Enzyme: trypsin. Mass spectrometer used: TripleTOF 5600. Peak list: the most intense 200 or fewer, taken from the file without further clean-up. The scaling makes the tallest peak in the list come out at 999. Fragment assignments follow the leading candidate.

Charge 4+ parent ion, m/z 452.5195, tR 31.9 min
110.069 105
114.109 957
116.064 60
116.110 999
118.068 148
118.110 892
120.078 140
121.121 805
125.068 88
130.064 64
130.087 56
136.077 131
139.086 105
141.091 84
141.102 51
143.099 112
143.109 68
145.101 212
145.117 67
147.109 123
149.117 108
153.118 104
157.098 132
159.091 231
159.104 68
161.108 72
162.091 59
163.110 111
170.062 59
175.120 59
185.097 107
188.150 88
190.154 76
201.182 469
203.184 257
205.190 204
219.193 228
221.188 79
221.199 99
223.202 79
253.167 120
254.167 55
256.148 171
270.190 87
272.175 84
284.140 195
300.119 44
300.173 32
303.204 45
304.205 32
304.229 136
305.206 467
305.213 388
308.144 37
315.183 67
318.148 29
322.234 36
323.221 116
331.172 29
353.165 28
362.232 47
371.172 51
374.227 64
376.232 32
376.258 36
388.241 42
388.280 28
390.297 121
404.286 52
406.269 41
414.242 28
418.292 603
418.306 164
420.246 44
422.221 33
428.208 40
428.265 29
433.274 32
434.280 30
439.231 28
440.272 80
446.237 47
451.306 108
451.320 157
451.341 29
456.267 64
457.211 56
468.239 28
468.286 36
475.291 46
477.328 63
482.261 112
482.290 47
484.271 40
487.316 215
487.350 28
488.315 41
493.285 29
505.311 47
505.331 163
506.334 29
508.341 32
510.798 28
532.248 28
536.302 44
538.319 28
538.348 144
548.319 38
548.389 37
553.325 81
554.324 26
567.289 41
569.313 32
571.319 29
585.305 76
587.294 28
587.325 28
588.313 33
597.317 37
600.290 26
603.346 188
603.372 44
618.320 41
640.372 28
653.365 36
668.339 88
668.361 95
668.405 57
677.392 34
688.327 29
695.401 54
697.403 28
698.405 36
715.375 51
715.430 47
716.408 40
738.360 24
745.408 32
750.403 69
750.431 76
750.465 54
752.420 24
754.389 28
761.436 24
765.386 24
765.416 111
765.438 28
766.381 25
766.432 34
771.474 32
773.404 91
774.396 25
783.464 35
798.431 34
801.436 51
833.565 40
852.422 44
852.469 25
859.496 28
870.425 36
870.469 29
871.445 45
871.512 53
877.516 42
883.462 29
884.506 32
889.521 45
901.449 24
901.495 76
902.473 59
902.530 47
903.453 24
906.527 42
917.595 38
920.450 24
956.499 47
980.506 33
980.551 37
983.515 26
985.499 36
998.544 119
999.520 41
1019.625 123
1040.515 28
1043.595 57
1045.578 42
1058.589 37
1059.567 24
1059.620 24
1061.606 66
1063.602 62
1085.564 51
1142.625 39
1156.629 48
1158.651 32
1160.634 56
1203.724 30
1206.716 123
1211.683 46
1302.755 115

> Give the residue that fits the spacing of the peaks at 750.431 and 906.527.
The gap equals 156.096 and corresponds to arginine (R), which has a residue mass of 156.101.

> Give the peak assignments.
reporter 116.110; reporter 114.109; reporter 118.110; reporter 121.121; b1+ 418.292; intact tag 305.213; imm(W) 159.091; b2-H2O+ 487.316; y7++ 603.346; b2+ 505.331; y2+ 538.348; y6+ 1019.625; a1+ 390.297; y8+ 1302.755; internal PWIR 553.325; y4+ 750.431; a2+ 477.328; y9++ 695.401; internal SPW 371.172; y5-NH3+ 889.521; internal PDS 300.119; y5+ 906.527; b2-H2O+ M+1 488.315; b2+ M+1 506.334; internal SPW-H2O 353.165; internal PWIR M+1 554.324

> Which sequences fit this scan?
1. (+304.21)-LSPWIRPDSK(+304.21)	0.99

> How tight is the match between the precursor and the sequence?
The computed m/z is 452.5226; the error is therefore -6.9 ppm.